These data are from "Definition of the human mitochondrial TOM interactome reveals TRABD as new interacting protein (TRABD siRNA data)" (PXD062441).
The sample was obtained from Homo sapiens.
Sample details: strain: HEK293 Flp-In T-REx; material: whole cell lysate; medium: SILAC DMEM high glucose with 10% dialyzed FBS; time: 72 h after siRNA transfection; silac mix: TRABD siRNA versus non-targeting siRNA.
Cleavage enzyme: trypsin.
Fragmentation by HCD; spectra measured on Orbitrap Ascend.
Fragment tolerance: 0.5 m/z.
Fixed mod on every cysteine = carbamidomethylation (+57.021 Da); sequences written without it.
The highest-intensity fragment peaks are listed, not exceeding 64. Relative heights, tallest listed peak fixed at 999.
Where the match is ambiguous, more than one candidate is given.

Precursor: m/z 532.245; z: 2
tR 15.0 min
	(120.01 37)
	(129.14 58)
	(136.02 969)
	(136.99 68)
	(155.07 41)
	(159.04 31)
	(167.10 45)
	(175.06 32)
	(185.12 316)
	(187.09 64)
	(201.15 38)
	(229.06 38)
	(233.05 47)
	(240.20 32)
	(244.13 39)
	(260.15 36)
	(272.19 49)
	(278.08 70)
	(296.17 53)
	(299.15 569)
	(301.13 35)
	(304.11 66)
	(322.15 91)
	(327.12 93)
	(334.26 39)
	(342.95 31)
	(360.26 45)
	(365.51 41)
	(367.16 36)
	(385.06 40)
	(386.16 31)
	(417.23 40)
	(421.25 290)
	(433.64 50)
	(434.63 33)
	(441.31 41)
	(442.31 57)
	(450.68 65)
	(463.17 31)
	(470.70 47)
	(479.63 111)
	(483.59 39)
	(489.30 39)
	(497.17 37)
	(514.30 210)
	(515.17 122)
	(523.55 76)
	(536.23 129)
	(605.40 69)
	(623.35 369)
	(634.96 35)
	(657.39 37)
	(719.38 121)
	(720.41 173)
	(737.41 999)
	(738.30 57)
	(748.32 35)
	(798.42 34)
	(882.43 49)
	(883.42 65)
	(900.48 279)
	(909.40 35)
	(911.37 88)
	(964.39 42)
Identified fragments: y(1)-H2O+ 167.10 | y(1)+ 185.12 | a(2)+ 299.15 | y(2)+ 322.15 | b(2)+ 327.12 | y(3)+ 421.25 | b(3)+ 441.31 | y(7)++ 450.68 | y(4)+ 536.23 | y(5)+ 623.35 | y(6)-H2O+ 719.38 | y(6)-NH3+ 720.41 | y(6)+ 737.41 | y(6)+ isotope 738.30 | y(7)-H2O+ 882.43 | y(7)-NH3+ 883.42 | y(7)+ 900.48
What it could be: {"YYNSDVHR(+10)": "99%"}
Modified residues: a heavy SILAC label on R8
Theoretical neutral mass: 1062.4758 Da
Matched intensity: 53%
Bond coverage: 7 of 7
From protein: Spermidine synthase (SRM, P19623)
Residues: 278-285
Taxon: Homo sapiens
Stretches of unproven order: none